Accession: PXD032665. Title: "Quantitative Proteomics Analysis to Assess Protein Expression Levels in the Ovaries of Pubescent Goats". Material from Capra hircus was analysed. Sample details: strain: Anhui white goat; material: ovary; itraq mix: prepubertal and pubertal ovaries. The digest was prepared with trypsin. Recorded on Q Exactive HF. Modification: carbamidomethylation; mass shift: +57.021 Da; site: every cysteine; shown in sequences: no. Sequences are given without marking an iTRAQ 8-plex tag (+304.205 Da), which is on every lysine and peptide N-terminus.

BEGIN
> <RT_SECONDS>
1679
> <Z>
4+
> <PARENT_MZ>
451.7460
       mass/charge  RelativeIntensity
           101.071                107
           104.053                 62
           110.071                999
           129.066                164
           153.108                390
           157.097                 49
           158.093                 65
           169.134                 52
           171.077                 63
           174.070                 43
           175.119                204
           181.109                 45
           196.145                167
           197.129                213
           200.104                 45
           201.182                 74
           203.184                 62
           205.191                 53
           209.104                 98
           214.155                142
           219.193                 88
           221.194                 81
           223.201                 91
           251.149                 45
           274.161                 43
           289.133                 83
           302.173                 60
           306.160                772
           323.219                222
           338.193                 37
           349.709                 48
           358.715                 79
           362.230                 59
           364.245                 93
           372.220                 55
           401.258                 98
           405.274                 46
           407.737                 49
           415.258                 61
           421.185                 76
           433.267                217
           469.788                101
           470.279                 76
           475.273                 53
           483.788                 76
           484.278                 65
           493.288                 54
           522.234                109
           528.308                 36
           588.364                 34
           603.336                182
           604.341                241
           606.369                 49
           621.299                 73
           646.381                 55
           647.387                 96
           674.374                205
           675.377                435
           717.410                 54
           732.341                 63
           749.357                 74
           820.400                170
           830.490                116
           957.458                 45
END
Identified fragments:
101.071 → imm. Q
104.053 → imm. M
110.071 → imm. H
158.093 → y1-NH3
175.119 → y1
181.109 → internal HA-CO
200.104 → internal AQ
209.104 → internal HA
251.149 → internal LH
289.133 → y2-NH3
306.160 → y2
405.274 → a1
421.185 → y3
433.267 → b1
483.788 → b6-H2O²⁺
484.278 → b6-NH3²⁺
522.234 → y4
528.308 → b7²⁺
621.299 → y5
717.410 → b4-NH3
732.341 → y6-NH3
749.357 → y6
820.400 → y7
830.490 → b5-NH3
957.458 → y8
Putative IDs:
1. QISTLHAQVTDMR (0.99)
Formula: C69[13C]7H130N23[15N]O24S
Monoisotopic mass: 1802.9616 Da
Error: -3.7 ppm
Matched intensity: 47%
Backbone bonds with an ion: 9 of 12